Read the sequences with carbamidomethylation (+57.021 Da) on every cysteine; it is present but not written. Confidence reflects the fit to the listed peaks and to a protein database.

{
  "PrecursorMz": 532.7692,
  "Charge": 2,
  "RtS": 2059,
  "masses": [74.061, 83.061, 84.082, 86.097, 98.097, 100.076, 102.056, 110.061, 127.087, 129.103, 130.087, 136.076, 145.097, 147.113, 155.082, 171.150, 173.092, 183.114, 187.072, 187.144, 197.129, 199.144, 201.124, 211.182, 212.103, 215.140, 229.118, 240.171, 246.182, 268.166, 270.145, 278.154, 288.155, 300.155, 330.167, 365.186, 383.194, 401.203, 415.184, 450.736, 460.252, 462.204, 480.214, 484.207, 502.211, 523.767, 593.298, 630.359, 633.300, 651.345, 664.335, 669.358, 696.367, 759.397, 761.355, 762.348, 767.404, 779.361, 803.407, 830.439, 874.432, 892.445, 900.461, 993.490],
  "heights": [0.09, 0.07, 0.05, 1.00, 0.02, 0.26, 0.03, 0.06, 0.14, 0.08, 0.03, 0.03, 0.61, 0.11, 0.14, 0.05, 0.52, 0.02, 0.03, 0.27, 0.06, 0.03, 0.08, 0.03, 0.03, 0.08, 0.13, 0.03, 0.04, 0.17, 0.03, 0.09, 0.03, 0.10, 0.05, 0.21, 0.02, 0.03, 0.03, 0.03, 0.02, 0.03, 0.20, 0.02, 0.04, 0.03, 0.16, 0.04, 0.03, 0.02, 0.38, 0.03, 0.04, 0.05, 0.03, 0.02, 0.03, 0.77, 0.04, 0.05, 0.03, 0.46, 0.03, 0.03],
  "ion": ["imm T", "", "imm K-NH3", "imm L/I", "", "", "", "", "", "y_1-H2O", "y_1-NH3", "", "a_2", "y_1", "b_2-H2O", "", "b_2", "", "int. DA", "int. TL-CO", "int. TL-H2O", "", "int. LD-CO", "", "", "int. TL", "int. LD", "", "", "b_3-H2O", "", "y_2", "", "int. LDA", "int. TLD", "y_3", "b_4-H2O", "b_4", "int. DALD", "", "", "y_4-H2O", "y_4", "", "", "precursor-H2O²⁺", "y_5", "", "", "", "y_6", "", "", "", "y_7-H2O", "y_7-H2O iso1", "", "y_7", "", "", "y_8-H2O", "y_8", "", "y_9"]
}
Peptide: ATLDALDSMK
Confidence in the match: high, 99%
PTMs: none
Molecular formula: C44H77N11O17S
Backbone bonds with an ion: 9 of 9
Species: Photorhabdus laumondii
Measured neutral mass: 1063.524 Da
Probably co-isolated: VGTVTPNVAEAVQNAK [z=3] - y_4 460.252 | y_6 630.359 | b_7 669.358 | y_7 759.397 | y_8 830.439

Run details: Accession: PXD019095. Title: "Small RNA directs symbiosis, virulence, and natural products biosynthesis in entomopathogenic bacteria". The sample analysed here came from Photorhabdus laumondii. Proteins were proteolysed with trypsin. Spectra were acquired on Q Exactive.